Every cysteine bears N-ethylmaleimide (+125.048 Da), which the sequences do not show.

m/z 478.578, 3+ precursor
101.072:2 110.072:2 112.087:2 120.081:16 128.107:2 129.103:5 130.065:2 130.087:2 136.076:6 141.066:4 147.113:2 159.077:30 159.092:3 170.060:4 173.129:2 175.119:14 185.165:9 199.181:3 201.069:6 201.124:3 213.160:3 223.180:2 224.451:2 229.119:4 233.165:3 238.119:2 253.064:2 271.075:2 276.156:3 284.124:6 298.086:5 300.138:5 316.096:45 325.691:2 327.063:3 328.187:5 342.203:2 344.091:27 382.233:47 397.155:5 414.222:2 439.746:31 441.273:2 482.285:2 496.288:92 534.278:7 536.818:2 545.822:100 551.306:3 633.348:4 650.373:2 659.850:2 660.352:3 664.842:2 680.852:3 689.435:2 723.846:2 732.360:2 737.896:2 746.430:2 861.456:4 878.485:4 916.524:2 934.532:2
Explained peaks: 175.119 -> y1 +R; 551.306 -> y4 +GYR; 276.156 -> y4 2+; 650.373 -> y5 +V; 325.691 -> y5 2+; 382.233 -> y6 2+ +L; 878.485 -> y7 +D; 439.746 -> y7 2+; 496.288 -> y8 2+ +I; 545.822 -> y9 2+ +V; 659.850 -> y10 2+ +C; 344.091 -> b2 +DC; 534.278 -> y4-NH3; 633.348 -> y5-NH3; 746.430 -> y6-NH3; 861.456 -> y7-NH3; 536.818 -> y9-H2O 2+; 316.096 -> a2; 185.165 -> int. VI-CO; 201.124 -> int. ID-CO; 213.160 -> int. VI; 229.119 -> int. ID; 328.187 -> int. VID; 342.203 -> int. IDL; 441.273 -> int. VIDL; 112.087 -> R-NH3 immonium; 136.076 -> Y immonium; 660.352 -> y10 2+ isotope
First choice: DCVIDLVGYRR
Confidence in the match: almost certain
PTMs: only the fixed ones
Monoisotopic mass: 1432.7133 Da
Explained intensity: 75%
Cleavages seen: 8 of 10
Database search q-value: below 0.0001
Measured neutral mass: 1432.712 Da
Order not fixed by the main ion series: G8-R10

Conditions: The sample under study is from Drosophila melanogaster. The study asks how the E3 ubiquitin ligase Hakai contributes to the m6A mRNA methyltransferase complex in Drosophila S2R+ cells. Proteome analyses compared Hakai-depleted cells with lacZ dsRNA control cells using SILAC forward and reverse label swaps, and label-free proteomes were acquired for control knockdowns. The sample: strain: S2R+; material: cells; genotype: control knockdown (lacZ dsRNA). Proteins were proteolysed with trypsin. The measurements used Q Exactive Plus as the mass spectrometer and HCD for fragmentation.